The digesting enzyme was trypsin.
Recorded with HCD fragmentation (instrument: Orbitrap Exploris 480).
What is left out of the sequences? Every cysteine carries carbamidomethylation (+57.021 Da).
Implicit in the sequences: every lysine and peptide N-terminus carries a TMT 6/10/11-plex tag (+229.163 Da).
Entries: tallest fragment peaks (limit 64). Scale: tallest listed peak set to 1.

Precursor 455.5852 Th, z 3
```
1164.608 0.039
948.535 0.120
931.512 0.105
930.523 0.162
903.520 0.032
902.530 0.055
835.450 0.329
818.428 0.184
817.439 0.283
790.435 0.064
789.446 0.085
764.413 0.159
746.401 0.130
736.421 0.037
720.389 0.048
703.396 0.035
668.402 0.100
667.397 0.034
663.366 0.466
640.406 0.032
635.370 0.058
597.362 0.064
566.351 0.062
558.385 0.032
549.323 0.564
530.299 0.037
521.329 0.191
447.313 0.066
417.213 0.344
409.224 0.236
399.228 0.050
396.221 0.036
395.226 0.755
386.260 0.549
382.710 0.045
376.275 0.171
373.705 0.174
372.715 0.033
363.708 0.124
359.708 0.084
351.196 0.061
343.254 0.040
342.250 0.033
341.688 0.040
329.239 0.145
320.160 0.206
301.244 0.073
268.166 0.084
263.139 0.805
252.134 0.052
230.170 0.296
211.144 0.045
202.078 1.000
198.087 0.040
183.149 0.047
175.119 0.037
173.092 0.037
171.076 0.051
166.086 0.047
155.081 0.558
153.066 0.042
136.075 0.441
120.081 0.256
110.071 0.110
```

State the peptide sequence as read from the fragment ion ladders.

Converting the precursor at m/z 455.5852 (3+) to neutral mass gives 1363.734 Da.

Reading from the C-terminal end, the y series starts at water plus a proton (19.018):
y1 166.086: +147.068 = F
y2 263.139: +97.053 = P
y3 320.160: +57.021 = G
y4 417.213: +97.053 = P
y5 530.299: +113.086 = L/I
Delta (MH+ - last y): 834.44 = residues not identified by this step

In the b series, reading runs from the N-terminus and begins at a proton (1.007):
b1 329.239: +328.232 = V with the terminal +229.16
b2 386.260: +57.021 = G
b3 549.323: +163.063 = Y
b4 663.366: +114.043 = N
b5 764.413: +101.047 = T
b6 835.450: +71.037 = A
b7 948.535: +113.085 = L/I

Matched peptide: VGYNTAIPGPF. Calculated mass: 1363.734 Da. Note that the steps do not separate L from I.

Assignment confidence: 99%
Annotated peaks: {"y1 +F": 166.086, "y2 +P": 263.139, "y3 +G": 320.160, "y4 +P": 417.213, "y5 +I": 530.299, "b1 +V": 329.239, "b2 +G": 386.260, "b3 +Y": 549.323, "b4 +N": 663.366, "b5 +T": 764.413, "b6 +A": 835.450, "b7 +I": 948.535, "b5-H2O": 746.401, "b6-H2O": 817.439, "b6-NH3": 818.428, "b7-H2O": 930.523, "b7-NH3": 931.512, "a1": 301.244, "a3": 521.329, "a4": 635.370, "a5": 736.421, "internal PG": 155.081, "internal TA": 173.092, "internal IP-CO": 183.149, "internal IP": 211.144, "internal PGP": 252.134, "internal IPG": 268.166, "F immonium": 120.081, "Y immonium": 136.075, "tag ion": 230.170}